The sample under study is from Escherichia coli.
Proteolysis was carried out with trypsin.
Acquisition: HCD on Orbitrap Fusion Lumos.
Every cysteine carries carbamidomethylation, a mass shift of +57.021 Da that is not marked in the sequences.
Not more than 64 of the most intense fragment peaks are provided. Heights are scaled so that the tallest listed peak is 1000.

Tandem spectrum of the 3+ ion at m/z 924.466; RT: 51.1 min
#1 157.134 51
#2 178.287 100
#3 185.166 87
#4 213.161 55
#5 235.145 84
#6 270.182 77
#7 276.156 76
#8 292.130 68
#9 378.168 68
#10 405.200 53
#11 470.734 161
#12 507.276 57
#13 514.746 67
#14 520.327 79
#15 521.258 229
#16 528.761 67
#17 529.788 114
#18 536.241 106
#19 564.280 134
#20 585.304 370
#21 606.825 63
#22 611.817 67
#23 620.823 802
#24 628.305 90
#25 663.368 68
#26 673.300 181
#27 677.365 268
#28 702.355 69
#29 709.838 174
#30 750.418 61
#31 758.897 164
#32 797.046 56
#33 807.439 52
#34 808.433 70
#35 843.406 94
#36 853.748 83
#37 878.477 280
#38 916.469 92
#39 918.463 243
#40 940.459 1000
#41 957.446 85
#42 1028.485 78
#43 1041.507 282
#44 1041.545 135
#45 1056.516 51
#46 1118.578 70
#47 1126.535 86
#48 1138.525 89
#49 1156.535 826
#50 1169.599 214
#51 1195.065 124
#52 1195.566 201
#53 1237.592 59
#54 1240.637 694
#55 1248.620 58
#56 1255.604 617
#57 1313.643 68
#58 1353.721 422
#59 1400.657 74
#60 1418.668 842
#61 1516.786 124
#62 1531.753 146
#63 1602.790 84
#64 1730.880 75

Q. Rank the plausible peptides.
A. IVGIHTEGAYQAIYVDTPGLHMEEK 99%

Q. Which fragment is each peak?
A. y2+ at 276.156; y3+ at 405.200; y4+ at 536.241; y5+ at 673.300; y7+ at 843.406; y8+ at 940.459; y8++ at 470.734; y9+ at 1041.507; y9++ at 521.258; y10+ at 1156.535; y11+ at 1255.604; y11++ at 628.305; y12+ at 1418.668; y12++ at 709.838; y13+ at 1531.753; y14+ at 1602.790; y20++ at 1126.535; y21++ at 1195.065; y23+++ at 853.748; b2+ at 213.161; b3+ at 270.182; b5+ at 520.327; b7+ at 750.418; b8+ at 807.439; b9+ at 878.477; b10+ at 1041.545; b11+ at 1169.599; b11++ at 585.304; b12+ at 1240.637; b12++ at 620.823; b13+ at 1353.721; b13++ at 677.365; b14+ at 1516.786; b14++ at 758.897; b15++ at 808.433; b16+ at 1730.880; b17++ at 916.469; b21++ at 1118.578; b23++ at 1248.620; y10-H2O+ at 1138.525; y11-H2O+ at 1237.592; y12-H2O+ at 1400.657; b12-H2O++ at 611.817; a2+ at 185.166; precursor-H2O+++ at 918.463; int. YQ at 292.130; int. YVD at 378.168; y21++ isotope at 1195.566